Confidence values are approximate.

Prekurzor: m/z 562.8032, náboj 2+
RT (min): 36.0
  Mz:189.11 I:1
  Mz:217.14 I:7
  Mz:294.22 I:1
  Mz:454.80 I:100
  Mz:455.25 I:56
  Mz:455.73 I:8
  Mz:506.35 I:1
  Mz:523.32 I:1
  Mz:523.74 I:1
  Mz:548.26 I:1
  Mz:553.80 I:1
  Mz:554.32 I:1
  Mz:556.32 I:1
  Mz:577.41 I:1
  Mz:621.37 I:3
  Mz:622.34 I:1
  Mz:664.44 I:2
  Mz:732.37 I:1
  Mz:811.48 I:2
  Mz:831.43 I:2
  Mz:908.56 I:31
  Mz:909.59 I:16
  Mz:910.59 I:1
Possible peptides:
  TDPFSALVFK (99%)
Mods: none; Formula: C54H81N11O15; Error: +0.4 ppm; Cleavages seen: 6 of 9; Protein's organism: Bifidobacterium longum
Fragment ions:
  Mz:189.11 I:1 ann:a(2)+
  Mz:217.14 I:7 ann:b(2)+
  Mz:294.22 I:1 ann:y(2)+
  Mz:454.80 I:100 ann:y(8)++
  Mz:455.25 I:56 ann:?
  Mz:455.73 I:8 ann:?
  Mz:506.35 I:1 ann:y(4)+
  Mz:523.32 I:1 ann:?
  Mz:523.74 I:1 ann:?
  Mz:548.26 I:1 ann:b(5)+
  Mz:553.80 I:1 ann:?
  Mz:554.32 I:1 ann:?
  Mz:556.32 I:1 ann:?
  Mz:577.41 I:1 ann:?
  Mz:621.37 I:3 ann:?
  Mz:622.34 I:1 ann:?
  Mz:664.44 I:2 ann:y(6)+
  Mz:732.37 I:1 ann:b(7)+
  Mz:811.48 I:2 ann:?
  Mz:831.43 I:2 ann:b(8)+
  Mz:908.56 I:31 ann:y(8)+
  Mz:909.59 I:16 ann:y(8)+ isotope
  Mz:910.59 I:1 ann:?

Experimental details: Species listed for the study: Bifidobacterium longum subsp. infantis and Bifidobacterium longum subsp. infantis ATCC 15697 = JCM 1222 = DSM 20088. The sample: strain: ATCC 15697 (UMA 272); material: cells; medium: modified MRS with L-cysteine 0.03% only; time: mid-exponential phase. The proteins had been digested by trypsin. Instrument of acquisition: Orbitrap Fusion. MS2 resolution: low (0.5 m/z tolerance).